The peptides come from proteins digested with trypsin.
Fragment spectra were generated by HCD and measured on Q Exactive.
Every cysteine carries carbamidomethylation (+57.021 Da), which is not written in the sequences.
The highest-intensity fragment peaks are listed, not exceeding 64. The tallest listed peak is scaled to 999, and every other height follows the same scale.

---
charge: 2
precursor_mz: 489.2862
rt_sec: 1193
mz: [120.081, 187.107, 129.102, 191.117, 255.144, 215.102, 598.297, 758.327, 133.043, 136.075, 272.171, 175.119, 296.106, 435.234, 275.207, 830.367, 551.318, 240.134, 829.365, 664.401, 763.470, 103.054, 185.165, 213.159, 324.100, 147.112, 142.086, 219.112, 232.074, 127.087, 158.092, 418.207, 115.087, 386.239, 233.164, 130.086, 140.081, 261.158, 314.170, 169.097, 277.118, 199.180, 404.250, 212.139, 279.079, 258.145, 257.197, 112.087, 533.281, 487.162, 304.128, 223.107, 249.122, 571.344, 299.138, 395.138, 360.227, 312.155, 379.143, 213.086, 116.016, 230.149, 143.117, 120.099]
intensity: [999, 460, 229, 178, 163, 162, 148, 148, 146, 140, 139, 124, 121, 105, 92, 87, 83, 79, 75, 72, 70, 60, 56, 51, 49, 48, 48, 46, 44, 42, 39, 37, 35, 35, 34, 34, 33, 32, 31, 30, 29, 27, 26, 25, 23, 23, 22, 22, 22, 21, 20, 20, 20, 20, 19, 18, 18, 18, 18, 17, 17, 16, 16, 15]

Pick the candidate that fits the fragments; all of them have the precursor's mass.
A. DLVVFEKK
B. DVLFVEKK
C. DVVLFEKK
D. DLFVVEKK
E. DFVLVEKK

Candidate C: DVVLFEKK.

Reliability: firm, 99%
Annotated peaks:
120.081  immonium F
129.102  y1-H2O
130.086  y1-NH3
147.112  y1
185.165  internal VL-CO
187.107  a2
213.159  internal VL
215.102  b2
230.149  internal EK-CO
233.164  internal LF-CO
240.134  internal EK-H2O
249.122  internal FE-CO
257.197  y2-H2O
258.145  internal EK
261.158  internal LF
275.207  y2
277.118  internal FE
314.170  b3
360.227  internal VLF
386.239  y3-H2O
404.250  y3
551.318  y4
664.401  y5
763.470  y6
Probably mixed in: FACYYPR, 2+, precursor 488.72. Ions: y1 175.119, b2 219.112, y2 272.171, b3 379.143, y3 435.234, y4 598.297, y5 758.327, y6 829.365